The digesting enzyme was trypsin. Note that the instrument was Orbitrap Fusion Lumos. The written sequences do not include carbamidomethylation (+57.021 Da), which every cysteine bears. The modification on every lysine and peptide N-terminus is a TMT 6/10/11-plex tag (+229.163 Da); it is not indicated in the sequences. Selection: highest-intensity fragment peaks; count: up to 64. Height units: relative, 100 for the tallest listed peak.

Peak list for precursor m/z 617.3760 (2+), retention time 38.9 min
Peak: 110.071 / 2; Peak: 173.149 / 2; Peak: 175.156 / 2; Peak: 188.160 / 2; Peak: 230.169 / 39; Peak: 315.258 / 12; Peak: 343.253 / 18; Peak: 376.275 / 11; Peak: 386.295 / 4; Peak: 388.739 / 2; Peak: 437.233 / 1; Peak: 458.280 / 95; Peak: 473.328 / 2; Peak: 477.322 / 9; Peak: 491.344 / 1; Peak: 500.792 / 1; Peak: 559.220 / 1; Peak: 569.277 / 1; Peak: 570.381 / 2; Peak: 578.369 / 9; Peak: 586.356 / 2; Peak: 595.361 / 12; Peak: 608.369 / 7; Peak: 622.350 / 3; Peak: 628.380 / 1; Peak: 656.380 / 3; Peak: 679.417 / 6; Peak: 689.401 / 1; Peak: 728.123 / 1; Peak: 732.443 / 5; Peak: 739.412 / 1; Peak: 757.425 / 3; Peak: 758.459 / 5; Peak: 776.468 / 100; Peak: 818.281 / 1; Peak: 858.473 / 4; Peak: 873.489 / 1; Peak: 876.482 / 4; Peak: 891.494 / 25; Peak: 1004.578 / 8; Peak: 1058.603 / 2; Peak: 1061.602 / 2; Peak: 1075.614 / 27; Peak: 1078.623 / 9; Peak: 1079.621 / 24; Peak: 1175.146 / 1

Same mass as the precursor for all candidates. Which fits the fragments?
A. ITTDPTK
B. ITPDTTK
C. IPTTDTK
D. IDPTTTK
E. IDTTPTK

Answer: D
Compare the matched b and y ions: 7 for A, 8 for B, 6 for C, 12 for D and 9 for E.

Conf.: near certain, 99%
Peak identities:
| m/z | ion |
|---|---|
| 230.169 | intact tag |
| 315.258 | a1 |
| 343.253 | b1 |
| 376.275 | y1 |
| 388.739 | y5++ |
| 458.280 | b2 |
| 477.322 | y2 |
| 578.369 | y3 |
| 608.369 | p-H2O++ |
| 628.380 | a4 |
| 656.380 | b4 |
| 679.417 | y4 |
| 739.412 | b5-H2O |
| 757.425 | b5 |
| 758.459 | y5-H2O |
| 776.468 | y5 |
| 858.473 | b6 |
| 873.489 | y6-H2O |
| 891.494 | y6 |